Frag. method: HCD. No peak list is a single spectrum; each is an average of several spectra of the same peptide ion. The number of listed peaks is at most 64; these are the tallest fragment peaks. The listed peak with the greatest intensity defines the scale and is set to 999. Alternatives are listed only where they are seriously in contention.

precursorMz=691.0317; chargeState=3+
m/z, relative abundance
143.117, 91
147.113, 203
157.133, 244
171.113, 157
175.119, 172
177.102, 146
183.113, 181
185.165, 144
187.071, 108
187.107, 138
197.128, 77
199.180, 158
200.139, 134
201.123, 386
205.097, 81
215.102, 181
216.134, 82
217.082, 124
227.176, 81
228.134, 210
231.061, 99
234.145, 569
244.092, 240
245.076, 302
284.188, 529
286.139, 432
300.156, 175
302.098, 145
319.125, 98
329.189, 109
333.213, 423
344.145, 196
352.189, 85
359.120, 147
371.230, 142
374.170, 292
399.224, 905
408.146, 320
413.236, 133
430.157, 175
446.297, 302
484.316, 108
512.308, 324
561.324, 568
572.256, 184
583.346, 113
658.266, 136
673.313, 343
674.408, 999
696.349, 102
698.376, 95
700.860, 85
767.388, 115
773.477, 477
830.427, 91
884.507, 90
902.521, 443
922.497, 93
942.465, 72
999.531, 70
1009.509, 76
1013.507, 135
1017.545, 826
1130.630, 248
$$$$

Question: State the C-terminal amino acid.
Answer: It is lysine (K).

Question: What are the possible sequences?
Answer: IDVAIADDQLDEVIDIVSK - 99%

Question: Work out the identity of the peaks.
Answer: 674.408 -> y6; 399.224 -> b4; 1017.545 -> y9; 234.145 -> y2; 561.324 -> y5; 773.477 -> y7; 902.521 -> y8; 286.139 -> int. DVA; 333.213 -> y3; 201.123 -> a2; 512.308 -> b5; 446.297 -> y4; 245.076 -> int. DE; 1130.630 -> y10; 244.092 -> int. DQ; 147.113 -> y1; 344.145 -> int. DEV; 215.102 -> int. DV; 430.157 -> int. ADDQ; 300.156 -> int. IAD; 171.113 -> int. VA; 359.120 -> int. DDQ; 302.098 -> int. ADD; 371.230 -> a4; 187.107 -> int. VS; 217.082 -> int. DE-CO; 583.346 -> b6; 187.071 -> int. AD; 484.316 -> a5; 231.061 -> int. DD; 698.376 -> b7; 143.117 -> int. VA-CO; 884.507 -> y8-H2O; 216.134 -> y2-H2O; 999.531 -> y9-H2O

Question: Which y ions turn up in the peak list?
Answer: y1, y2, y3, y4, y5, y6, y7, y8, y9 and y10.

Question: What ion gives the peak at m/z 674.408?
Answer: That peak, m/z 674.408, is y6: the last 6 residues (IDIVSK), charge 1+.

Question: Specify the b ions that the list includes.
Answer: b4, b5, b6 and b7.